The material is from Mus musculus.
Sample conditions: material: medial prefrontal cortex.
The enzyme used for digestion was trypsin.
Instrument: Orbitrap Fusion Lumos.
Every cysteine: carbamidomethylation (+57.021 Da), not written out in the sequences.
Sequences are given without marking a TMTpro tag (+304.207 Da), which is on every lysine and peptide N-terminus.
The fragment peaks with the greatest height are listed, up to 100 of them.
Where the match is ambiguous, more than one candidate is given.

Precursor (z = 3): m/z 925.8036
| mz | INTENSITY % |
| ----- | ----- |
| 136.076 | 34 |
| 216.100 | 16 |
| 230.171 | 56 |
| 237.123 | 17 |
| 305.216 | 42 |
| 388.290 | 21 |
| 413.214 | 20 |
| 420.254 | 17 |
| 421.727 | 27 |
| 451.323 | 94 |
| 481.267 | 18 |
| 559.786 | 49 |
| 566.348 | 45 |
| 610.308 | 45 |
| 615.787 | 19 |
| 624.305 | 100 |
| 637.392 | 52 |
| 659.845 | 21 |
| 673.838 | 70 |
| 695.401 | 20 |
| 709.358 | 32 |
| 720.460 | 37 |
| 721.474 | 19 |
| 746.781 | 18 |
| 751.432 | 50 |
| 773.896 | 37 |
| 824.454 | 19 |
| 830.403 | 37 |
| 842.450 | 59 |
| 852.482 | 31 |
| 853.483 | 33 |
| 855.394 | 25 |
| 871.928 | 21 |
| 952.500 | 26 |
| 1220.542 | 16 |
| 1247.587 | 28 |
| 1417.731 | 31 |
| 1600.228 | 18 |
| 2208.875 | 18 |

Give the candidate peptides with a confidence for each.
RHEDFEEVAQNTYTNADK
Est. probability: 0.99

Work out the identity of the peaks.
ion	m/z
y1	451.323
y2	566.348
y3	637.392
y4	751.432
y5	852.482
b4	842.450
b4(2+)	421.727
b6(2+)	559.786
b7	1247.587
b7(2+)	624.305
b8(2+)	673.838
b9	1417.731
b9(2+)	709.358
b11(2+)	830.403
b4-17(2+)	413.214
b7-17(2+)	615.787
b12-18(2+)	871.928
int(NT)	216.100
imm. Y	136.076
intact tag	305.216
y5 isotope	853.483

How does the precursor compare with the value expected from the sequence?
The calculated m/z is 925.7992, so the error is +4.8 ppm.

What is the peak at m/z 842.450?
m/z 842.450 corresponds to b4, i.e. the first 4 residues (RHED), charge 1+.

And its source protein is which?
Triple functional domain protein (Trio, Q0KL02), residues 609 to 626.